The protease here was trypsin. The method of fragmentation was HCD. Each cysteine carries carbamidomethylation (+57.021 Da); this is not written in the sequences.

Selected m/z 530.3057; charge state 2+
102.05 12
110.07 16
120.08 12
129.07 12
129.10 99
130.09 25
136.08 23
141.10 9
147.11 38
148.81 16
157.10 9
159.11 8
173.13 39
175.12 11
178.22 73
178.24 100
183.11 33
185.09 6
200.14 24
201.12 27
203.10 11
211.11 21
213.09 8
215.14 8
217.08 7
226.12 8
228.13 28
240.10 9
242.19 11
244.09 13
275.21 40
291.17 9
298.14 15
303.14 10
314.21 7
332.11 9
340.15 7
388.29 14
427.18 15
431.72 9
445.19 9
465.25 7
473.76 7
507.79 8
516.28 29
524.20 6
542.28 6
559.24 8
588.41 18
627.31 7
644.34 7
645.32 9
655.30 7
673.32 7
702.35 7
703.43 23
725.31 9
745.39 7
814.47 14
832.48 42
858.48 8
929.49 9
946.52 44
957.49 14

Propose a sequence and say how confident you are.
LNEDSLIKK [99%]

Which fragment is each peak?
147.11 y1
275.21 y2
388.29 y3
588.41 y5
703.43 y6
832.48 y7
946.52 y8
473.76 y8++
228.13 b2
559.24 b5
129.10 y1-H2O
130.09 y1-NH3
814.47 y7-H2O
929.49 y8-NH3
465.25 y8-NH3++
211.11 b2-NH3
340.15 b3-NH3
655.30 b6-NH3
200.14 a2
314.21 SLI internal
332.11 EDS internal
445.19 EDSL internal
102.05 imm(E)

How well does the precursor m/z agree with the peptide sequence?
We calculate m/z 530.3059, so the error is -0.3 ppm.